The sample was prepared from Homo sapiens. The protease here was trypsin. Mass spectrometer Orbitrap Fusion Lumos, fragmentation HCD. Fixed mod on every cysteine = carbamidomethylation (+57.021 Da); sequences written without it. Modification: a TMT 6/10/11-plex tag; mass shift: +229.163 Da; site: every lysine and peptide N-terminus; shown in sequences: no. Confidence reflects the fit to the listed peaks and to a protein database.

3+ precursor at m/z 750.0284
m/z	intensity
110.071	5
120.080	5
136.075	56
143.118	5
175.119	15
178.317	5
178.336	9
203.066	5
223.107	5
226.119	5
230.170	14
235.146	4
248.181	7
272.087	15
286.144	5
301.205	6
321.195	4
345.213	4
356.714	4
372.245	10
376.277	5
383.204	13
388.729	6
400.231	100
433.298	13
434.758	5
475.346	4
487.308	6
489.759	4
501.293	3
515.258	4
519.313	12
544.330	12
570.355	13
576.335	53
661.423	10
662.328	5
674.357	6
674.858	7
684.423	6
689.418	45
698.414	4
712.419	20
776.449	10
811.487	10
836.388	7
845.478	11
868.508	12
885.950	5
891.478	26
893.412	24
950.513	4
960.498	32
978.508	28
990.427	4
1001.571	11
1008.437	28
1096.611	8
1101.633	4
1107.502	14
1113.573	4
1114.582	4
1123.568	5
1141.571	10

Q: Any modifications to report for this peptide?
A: Nope.

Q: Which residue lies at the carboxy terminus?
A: Arginine (R).

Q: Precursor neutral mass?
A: 2247.063 Da, calculated as (m/z − 1.00728) × 3.

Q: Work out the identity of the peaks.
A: 120.08 -> Imm-F; 136.08 -> Imm-Y; 175.12 -> y1; 203.07 -> internal SD; 226.12 -> internal PQ; 230.17 -> whole tag; 301.21 -> b1; 372.25 -> b2; 383.20 -> y3-NH3; 400.23 -> y3; 515.26 -> y4; 519.31 -> b3; 576.34 -> b4; 661.42 -> a5; 662.33 -> y5; 689.42 -> b5; 776.45 -> b6; 836.39 -> y7; 891.48 -> b7; 893.41 -> y8; 950.51 -> a8; 960.50 -> b8-H2O; 978.51 -> b8; 990.43 -> y9-H2O; 1008.44 -> y9; 1107.50 -> y10; 1113.57 -> a9; 1114.58 -> a9 iso1; 1123.57 -> b9-H2O; 1141.57 -> b9

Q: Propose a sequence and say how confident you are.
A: AAFGISDSYVDGSSFDPQR
Estimated probability: 0.99
Runners-up: none in contention

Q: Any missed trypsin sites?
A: No missed cleavages.